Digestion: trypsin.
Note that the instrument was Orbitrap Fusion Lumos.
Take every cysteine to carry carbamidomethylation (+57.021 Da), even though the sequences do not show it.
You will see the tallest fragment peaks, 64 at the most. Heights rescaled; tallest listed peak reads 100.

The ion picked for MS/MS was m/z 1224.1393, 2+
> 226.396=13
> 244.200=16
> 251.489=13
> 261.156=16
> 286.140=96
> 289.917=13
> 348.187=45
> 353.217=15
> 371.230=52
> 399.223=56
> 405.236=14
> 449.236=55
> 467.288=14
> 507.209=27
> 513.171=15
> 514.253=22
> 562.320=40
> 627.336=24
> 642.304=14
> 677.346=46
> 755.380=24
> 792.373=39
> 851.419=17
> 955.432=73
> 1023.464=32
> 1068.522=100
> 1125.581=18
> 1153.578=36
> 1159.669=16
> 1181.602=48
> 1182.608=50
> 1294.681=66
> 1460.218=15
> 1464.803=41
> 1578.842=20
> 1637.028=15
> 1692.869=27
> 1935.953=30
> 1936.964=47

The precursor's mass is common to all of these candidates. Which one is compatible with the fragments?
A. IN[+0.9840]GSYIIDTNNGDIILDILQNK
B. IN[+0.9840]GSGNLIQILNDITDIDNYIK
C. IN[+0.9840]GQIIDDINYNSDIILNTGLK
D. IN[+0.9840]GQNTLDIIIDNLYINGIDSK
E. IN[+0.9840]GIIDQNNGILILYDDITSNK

IN[+0.9840]GIIDQNNGILILYDDITSNK, choice E.

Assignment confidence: highly likely, 95%
Fragment ions: y9 (1068.522) | b3 (286.140) | y8 (955.432) | y11 (1294.681) | b4 (399.223) | y4 (449.236) | a4 (371.230) | y10 M+1 (1182.608) | y10 (1181.602) | y17 M+1 (1936.964) | y6 (677.346) | y3 (348.187) | y13 (1464.803) | y5 (562.320) | y7 (792.373) | b11 (1153.578) | b10-NH3 (1023.464) | y17 (1935.953) | y15 (1692.869) | int(LYDD) (507.209) | b7 (755.380) | b6 (627.336) | y14 (1578.842) | a11 (1125.581) | b8-H2O (851.419) | y2 (261.156)